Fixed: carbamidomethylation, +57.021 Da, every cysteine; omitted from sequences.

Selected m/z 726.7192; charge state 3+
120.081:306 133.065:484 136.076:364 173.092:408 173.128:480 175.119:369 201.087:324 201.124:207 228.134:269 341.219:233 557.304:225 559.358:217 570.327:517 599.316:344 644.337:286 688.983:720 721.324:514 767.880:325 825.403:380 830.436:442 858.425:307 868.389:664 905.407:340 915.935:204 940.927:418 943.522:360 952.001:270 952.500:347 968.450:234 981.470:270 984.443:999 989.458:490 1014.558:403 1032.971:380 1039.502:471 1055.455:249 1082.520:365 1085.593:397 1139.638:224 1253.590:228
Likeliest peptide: RDDIVPEVDPALLRPTDEK (possible, 60%); alternatively something else (possible, 40%)
Measured neutral mass: 2177.136 Da
Peak labels: 1139.638: y10+, 570.327: y10++, 599.316: b5+, 825.403: b7+, 1039.502: b9+, 952.001: b17++, 952.500: b17++ iso1
Probable second peptide in the scan: GVVIAAISVSGPIDR, charge 2, m/z 727.42; its peaks: 175.119: y1+, 557.304: y5+, 644.337: y6+, 830.436: y8+, 943.522: y9+, 1014.558: y10+, 1085.593: y11+

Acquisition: The biological material was derived from Mycobacterium tuberculosis H37Rv. The peptides result from digestion with trypsin. Measured on Orbitrap Eclipse.